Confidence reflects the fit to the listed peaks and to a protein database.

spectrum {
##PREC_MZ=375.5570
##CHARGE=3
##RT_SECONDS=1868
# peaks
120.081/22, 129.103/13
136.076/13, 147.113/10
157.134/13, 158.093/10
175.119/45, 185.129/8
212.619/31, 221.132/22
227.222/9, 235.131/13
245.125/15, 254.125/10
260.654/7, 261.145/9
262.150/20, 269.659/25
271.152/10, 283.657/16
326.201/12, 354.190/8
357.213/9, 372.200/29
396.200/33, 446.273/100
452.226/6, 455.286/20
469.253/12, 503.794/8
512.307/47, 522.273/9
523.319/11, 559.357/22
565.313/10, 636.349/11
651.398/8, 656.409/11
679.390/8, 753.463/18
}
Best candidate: TNRPPLALSR (firm)
Modified residues: none | Formula: C48H85N17O14 | Intensity explained: 63% | Bond coverage: 8 of 9 | Protein's organism: Danio rerio
Fragment ions:
  157.134 internal LA-CO
  158.093 y1-NH3
  175.119 y1
  185.129 internal LA
  235.131 b4 2+
  245.125 y2-NH3
  262.150 y2
  271.152 internal NR
  283.657 b5 2+
  354.190 b3-H2O
  372.200 b3
  446.273 y4
  452.226 b4-NH3
  455.286 y8 2+
  469.253 b4
  503.794 y9-NH3 2+
  512.307 y9 2+
  559.357 y5
  651.398 a6
  656.409 y6
  679.390 b6
  753.463 y7

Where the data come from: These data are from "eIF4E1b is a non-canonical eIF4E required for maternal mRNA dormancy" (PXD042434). Sample species: Danio rerio. The proteins were cleaved with trypsin. Fragment ions were generated by HCD.